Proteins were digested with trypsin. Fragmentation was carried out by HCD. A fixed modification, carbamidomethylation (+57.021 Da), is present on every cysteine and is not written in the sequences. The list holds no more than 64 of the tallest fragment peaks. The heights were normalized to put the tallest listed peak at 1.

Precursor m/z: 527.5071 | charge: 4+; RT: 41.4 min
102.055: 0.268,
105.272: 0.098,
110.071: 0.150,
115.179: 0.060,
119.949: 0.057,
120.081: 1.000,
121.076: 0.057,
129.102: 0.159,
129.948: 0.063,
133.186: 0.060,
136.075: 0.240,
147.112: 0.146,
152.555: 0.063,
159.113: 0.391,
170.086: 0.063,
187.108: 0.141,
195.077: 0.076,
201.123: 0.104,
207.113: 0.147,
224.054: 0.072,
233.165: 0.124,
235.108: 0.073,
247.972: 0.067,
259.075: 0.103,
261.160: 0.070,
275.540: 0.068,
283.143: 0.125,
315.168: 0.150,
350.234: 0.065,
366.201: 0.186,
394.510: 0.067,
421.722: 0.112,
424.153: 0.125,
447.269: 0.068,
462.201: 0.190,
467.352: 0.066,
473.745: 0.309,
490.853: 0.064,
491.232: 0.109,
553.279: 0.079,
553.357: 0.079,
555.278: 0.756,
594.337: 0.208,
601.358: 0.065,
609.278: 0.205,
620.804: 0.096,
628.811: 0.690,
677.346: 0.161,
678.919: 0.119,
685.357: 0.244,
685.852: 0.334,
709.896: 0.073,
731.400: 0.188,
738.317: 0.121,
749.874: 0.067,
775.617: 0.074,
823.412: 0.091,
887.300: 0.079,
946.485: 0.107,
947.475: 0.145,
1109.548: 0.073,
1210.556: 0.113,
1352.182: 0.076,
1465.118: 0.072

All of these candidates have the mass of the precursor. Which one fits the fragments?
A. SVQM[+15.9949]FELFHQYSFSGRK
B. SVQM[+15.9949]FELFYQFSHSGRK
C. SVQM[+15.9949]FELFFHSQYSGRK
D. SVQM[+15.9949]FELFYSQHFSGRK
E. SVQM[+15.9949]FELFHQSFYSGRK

The answer is D.

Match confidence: 0.99
Peak identities:
  102.055 immonium E
  110.071 immonium H
  120.081 immonium F
  129.102 y(1)-H2O+
  136.075 immonium Y
  147.112 y(1)+
  159.113 a(2)+
  187.108 b(2)+
  207.113 internal FS-CO
  233.165 internal LF-CO
  235.108 internal FS
  261.160 internal LF
  315.168 b(3)+
  366.201 y(6)++
  421.722 y(7)-NH3++
  424.153 internal M[+15.9949]FE
  447.269 y(4)+
  462.201 b(4)+
  473.745 y(8)++
  555.278 y(9)++
  594.337 y(5)+
  609.278 b(5)+
  628.811 y(10)++
  685.357 y(11)++
  731.400 y(6)+
  738.317 b(6)+
  749.874 y(12)++
  823.412 y(13)++
  946.485 y(8)+
  1109.548 y(9)+